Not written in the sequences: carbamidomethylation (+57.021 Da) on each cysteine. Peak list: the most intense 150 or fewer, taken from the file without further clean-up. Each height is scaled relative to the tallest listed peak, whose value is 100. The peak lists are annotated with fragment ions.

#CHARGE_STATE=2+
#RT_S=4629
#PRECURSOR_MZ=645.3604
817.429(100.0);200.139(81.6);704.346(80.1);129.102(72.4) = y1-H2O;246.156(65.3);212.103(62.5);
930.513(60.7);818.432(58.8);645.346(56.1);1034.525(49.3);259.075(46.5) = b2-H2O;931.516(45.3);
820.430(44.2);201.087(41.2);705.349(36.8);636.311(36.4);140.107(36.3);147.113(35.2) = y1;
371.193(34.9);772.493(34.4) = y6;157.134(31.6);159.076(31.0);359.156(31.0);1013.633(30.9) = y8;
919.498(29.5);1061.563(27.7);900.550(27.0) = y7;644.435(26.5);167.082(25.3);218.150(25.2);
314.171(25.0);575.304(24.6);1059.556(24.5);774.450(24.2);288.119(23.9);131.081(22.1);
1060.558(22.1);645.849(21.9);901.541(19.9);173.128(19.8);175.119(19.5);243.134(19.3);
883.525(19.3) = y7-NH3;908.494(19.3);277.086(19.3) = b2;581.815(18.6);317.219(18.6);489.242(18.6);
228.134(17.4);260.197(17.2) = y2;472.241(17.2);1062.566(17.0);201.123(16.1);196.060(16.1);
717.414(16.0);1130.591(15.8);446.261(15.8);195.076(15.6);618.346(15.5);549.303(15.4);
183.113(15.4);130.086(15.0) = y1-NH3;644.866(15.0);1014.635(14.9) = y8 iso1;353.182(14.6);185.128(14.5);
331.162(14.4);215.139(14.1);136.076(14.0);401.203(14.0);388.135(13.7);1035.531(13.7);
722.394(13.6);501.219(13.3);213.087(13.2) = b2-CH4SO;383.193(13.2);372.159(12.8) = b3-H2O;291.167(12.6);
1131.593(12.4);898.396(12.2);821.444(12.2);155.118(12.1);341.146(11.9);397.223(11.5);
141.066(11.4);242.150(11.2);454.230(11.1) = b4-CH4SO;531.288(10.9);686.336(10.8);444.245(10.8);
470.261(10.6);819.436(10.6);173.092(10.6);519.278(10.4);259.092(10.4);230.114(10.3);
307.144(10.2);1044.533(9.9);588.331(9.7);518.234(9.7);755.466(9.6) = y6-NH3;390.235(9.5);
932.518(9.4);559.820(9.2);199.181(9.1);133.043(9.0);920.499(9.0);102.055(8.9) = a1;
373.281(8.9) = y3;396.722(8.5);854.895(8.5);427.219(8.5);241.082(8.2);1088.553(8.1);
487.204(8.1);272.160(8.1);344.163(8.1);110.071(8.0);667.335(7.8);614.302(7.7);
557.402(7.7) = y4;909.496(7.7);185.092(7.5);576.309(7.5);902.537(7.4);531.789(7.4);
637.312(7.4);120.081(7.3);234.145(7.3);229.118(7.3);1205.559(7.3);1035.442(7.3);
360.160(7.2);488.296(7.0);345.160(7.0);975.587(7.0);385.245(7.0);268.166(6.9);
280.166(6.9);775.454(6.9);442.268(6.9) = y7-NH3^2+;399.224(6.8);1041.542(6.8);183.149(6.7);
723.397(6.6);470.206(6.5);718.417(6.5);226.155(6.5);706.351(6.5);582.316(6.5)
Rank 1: EM[Oxidation]LQQSK[Propionyl]ILK (low, 40%)

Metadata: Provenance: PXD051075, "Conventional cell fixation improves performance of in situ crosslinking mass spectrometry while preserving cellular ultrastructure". Species listed for the study: Escherichia coli and Homo sapiens. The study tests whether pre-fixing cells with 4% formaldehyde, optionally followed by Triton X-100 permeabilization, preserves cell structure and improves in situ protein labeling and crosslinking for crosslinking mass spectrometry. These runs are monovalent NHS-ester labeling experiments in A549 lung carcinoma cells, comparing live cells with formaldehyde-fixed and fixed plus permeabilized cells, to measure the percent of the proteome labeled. Experimental condition: strain: A549; material: cells; treatment: no fixation; dose: 1 mM labeling reagent; time: 30 min labeling; medium: Ham's F-12K with 10% FBS. Digestion: trypsin. The measurements used Orbitrap Eclipse as the mass spectrometer and HCD for fragmentation.